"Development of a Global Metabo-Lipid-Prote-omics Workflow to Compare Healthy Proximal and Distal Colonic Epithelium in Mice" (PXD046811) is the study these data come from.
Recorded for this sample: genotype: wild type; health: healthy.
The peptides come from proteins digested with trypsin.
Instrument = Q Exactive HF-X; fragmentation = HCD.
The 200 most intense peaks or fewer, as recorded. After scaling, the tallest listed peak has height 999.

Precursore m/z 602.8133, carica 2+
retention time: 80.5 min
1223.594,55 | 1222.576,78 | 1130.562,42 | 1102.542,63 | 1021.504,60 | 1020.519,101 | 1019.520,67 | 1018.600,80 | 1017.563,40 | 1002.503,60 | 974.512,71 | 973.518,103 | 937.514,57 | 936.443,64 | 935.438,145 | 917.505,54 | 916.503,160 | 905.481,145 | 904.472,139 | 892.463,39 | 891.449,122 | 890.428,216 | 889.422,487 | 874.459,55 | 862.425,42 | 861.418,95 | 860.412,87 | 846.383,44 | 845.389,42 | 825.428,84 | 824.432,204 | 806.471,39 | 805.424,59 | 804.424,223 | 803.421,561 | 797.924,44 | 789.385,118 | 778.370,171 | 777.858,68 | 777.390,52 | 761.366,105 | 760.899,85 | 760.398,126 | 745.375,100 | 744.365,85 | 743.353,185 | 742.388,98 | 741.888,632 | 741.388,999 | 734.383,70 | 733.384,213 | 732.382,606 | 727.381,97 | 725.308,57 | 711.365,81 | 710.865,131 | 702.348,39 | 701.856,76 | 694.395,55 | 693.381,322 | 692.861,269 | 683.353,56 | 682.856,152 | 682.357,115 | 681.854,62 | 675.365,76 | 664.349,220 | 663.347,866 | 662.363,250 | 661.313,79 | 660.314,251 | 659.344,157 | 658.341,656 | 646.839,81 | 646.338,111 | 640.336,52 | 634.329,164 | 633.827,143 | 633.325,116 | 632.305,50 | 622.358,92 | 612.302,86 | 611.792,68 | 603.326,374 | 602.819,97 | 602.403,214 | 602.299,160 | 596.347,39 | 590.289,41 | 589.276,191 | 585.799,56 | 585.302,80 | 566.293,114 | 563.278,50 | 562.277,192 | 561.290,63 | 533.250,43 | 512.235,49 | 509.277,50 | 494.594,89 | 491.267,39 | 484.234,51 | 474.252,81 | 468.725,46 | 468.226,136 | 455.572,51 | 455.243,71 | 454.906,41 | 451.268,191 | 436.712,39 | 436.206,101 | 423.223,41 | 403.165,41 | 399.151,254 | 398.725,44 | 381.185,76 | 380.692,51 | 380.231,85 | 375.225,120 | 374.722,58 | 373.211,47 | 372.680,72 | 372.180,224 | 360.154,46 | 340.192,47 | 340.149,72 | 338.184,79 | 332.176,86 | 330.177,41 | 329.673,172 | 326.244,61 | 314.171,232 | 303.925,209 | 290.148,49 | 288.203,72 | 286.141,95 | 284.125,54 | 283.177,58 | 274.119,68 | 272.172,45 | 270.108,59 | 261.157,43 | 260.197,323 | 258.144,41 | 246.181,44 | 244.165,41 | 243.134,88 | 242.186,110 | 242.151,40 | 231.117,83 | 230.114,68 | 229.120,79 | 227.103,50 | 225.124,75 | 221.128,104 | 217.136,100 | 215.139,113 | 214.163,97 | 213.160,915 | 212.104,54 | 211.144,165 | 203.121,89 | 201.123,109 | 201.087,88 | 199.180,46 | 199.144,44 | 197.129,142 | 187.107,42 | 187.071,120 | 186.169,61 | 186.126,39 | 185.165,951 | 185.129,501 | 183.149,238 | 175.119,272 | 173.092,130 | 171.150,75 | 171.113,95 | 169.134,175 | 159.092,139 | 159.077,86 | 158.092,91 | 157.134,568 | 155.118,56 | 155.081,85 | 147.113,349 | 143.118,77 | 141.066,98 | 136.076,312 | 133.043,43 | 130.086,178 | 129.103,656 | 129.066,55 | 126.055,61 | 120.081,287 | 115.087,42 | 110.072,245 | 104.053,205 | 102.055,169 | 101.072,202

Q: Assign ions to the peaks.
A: 175.119 y1 +R, 338.184 y2 +Y, 451.268 y3 +L, 566.293 y4 +N[+0.9840], 663.347 y5 +P, 332.176 y5++, 778.370 y6 +D, 891.449 y7 +L, 185.129 b2 +AL, 314.171 b3 +E, 158.092 y1-NH3, 1002.503 y8-H2O, 157.134 a2, 602.819 p++, 102.055 immonium E, 136.076 immonium Y, 664.349 y5 isotope

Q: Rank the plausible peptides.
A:
1. ALELDPN[+0.9840]LYR, probability 0.99

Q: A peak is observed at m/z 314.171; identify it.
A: The peak at m/z 314.171 is assigned to b3, which represents the first 3 residues (ALE), charge 1+.

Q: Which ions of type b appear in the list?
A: b2 and b3.